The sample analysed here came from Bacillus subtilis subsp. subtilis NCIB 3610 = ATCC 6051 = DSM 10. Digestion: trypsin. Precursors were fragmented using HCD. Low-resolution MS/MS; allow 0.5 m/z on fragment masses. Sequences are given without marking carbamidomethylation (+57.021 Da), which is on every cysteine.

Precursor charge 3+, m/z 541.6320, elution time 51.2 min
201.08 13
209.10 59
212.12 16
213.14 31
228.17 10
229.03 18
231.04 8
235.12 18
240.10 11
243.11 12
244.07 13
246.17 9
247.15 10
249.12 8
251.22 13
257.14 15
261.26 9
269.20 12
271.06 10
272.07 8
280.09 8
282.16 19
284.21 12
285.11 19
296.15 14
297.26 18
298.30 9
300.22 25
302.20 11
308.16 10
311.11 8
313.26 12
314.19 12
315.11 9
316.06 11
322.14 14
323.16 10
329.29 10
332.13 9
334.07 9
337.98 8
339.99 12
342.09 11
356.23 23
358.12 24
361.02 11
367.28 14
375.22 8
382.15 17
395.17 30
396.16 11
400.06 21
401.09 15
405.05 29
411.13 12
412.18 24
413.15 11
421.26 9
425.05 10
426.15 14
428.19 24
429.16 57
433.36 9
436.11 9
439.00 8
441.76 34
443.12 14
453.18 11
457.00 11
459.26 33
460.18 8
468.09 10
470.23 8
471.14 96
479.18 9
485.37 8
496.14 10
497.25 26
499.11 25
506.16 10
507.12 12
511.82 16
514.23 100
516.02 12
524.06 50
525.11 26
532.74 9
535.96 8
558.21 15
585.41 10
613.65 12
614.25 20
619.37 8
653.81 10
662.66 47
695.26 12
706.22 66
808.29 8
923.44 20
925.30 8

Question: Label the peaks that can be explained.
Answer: {"b2": 213.14, "b3": 300.22, "y2": 322.14, "y3": 459.26, "y3 13C": 460.18, "y12+++": 471.14, "y8++": 511.82, "y4": 558.21, "y9++": 585.41, "y11++": 662.66, "y5": 695.26, "y12++": 706.22, "y6": 808.29, "y7": 923.44}

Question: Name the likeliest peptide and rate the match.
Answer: LVSPGFVDLHVHFR (0.99)

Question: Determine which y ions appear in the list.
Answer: y2, y3, y4, y5, y6, y7, y8, y9, y11 and y12.